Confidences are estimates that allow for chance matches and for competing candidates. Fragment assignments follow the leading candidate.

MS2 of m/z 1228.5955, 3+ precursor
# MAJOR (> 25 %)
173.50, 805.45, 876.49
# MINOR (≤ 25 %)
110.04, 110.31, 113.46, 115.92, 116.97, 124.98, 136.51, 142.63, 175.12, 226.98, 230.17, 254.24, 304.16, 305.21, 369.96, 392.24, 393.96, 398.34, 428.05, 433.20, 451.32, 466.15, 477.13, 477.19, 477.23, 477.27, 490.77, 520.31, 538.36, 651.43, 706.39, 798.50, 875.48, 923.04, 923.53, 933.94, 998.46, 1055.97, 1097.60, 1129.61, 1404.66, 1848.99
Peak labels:
y1	175.12
y2	304.16
y3	433.20
y5++	490.77
y13++	933.94
y14++	998.46
y15++	1055.97
y22++	1404.66
b1	392.24
b2	520.31
b3	706.39
b4	805.45
b5	876.49
b8-H2O	1129.61
tag ion	305.21
Putative IDs:
  [TMTpro]-SQWVAPSSVVLDDEGQNEDDVEK[TMTpro]DEER | very likely, 90%
Modifications: a TMTpro tag on the N-terminus and a TMTpro tag on K23
Elemental formula: C143[13C]14H245N37[15N]4O60
Bonds covered: 12 of 26
Precursor neutral mass: 3682.765 Da

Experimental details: Taxon: Mus musculus. Proteins were digested with trypsin. Recorded with HCD fragmentation (instrument: Orbitrap Fusion).